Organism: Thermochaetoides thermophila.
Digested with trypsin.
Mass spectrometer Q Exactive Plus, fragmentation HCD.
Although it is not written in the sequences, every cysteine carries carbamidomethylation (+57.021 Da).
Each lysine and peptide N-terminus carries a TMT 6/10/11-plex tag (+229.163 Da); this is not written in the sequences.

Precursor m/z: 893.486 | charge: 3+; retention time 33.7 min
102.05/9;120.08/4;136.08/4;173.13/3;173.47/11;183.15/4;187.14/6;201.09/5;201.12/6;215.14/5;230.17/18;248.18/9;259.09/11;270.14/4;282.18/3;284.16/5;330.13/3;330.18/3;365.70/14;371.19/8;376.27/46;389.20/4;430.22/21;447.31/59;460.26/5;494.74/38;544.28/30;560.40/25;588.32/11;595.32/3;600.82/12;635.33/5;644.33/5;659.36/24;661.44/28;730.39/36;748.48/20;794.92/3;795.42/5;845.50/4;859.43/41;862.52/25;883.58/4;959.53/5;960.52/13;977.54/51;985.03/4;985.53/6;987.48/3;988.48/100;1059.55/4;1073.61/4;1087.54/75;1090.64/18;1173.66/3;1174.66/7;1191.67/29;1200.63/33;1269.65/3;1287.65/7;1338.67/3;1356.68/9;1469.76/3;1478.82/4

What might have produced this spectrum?
TEQAAEEVISSLTIDNSTLAK
How sure: high, 99%

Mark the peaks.
b7 = 988.48; b8 = 1087.54; y2 = 447.31; y7 = 977.54; y1 = 376.27; b6 = 859.43; b5 = 730.39; b9 = 1200.63; y9 = 1191.67; y4 = 661.44; y6 = 862.52; y3 = 560.40; b4 = 659.36; y5 = 748.48; cleaved tag = 230.17; y8 = 1090.64; y7-17 = 960.52; b3 = 588.32; internal EE = 259.09; immonium E = 102.05; b11-18 = 1356.68; b10 = 1287.65; y9-17 = 1174.66; internal IS = 201.12; internal LT-28 = 187.14; internal LT = 215.14; b2 = 460.26; y7-18 = 959.53; internal AE = 201.09; a8 = 1059.55; y8-17 = 1073.61; y6-17 = 845.50; internal SSLT = 389.20; y12 = 1478.82; internal AEE = 330.13; b10-18 = 1269.65; internal IS-28 = 173.13; b12-18 = 1469.76; y9-18 = 1173.66

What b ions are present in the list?
b2, b3, b4, b5, b6, b7, b8, b9 and b10.